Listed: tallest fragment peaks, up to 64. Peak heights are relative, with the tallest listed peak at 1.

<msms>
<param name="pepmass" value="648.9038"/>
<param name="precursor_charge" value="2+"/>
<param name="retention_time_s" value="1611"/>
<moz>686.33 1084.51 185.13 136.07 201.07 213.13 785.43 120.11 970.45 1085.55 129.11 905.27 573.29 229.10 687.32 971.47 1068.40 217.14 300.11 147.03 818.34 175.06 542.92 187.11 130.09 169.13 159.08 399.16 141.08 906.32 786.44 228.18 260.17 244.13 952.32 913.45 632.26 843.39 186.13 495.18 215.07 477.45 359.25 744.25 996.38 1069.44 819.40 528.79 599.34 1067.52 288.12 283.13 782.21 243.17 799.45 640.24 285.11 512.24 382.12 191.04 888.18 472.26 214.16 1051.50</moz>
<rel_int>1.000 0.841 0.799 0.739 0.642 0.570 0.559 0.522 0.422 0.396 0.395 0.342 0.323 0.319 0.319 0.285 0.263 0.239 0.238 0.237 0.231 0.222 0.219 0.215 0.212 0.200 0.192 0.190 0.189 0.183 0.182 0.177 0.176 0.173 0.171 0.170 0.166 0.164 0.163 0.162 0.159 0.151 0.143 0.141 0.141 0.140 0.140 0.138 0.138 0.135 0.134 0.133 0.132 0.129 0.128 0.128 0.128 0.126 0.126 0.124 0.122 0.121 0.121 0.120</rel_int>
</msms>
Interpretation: VLNGQVITLALR
Conf.: secure, 99%
Error: +0.4 ppm
Backbone bonds with an ion: 11 of 11
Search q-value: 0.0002
Source protein: Cleavage and polyadenylation specificity factor subunit 1 (Cpsf160, Q9V726)
Position in protein: 668-679
Organism: Drosophila melanogaster
Order not shown by the fragments: none
Peak annotations: y1 at 175.06, y2 at 288.12, y3 at 359.25, y4 at 472.26, y5 at 573.29, y6 at 686.33, y7 at 785.43, y8 at 913.45, y9 at 970.45, y10 at 1084.51, y10^2+ at 542.92, y11^2+ at 599.34, b2 at 213.13, b5 at 512.24, y10-NH3 at 1067.52, b5-NH3 at 495.18, a2 at 185.13, y6 M+1 at 687.32, y7 M+1 at 786.44, y9 M+1 at 971.47, y10 M+1 at 1085.55

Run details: The study covers Drosophila melanogaster and Homo sapiens. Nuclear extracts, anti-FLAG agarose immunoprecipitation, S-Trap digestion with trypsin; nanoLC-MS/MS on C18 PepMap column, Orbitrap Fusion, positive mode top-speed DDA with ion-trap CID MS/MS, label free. The sample was digested using trypsin. Instrument | Orbitrap Fusion. Expect fragment mass errors of up to 0.5 m/z.